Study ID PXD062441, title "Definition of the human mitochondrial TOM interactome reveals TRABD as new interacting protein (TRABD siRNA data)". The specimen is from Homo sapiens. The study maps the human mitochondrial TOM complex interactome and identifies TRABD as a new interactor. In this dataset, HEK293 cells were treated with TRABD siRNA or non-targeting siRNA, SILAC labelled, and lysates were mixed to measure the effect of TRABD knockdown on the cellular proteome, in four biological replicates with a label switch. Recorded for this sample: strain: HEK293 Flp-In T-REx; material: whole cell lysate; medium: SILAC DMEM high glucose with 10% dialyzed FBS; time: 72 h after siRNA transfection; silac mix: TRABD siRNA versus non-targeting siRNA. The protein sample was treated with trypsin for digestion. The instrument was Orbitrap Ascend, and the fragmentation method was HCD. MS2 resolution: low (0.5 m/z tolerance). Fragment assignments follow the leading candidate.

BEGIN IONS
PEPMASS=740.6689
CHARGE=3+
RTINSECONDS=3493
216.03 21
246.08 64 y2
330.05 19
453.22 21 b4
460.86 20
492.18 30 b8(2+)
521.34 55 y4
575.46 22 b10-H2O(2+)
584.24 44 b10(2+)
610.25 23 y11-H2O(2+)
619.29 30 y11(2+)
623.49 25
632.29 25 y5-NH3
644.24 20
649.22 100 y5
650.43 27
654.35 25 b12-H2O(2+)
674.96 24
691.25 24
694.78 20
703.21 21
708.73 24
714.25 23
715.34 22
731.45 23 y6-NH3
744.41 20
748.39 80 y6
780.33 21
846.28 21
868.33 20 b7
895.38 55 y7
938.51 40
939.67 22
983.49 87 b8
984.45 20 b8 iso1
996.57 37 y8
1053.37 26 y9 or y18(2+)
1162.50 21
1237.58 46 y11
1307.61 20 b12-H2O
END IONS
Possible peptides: {"[Carbamidomethyl]-GPQLFHMDPSGTFVQC[Carbamidomethyl]DAR": "toss-up", "GPQLFH[Carbamidomethyl]MDPSGTFVQC[Carbamidomethyl]DAR": "long shot"}
The peaks do not settle the modification site.
Observed mass: 2218.985 Da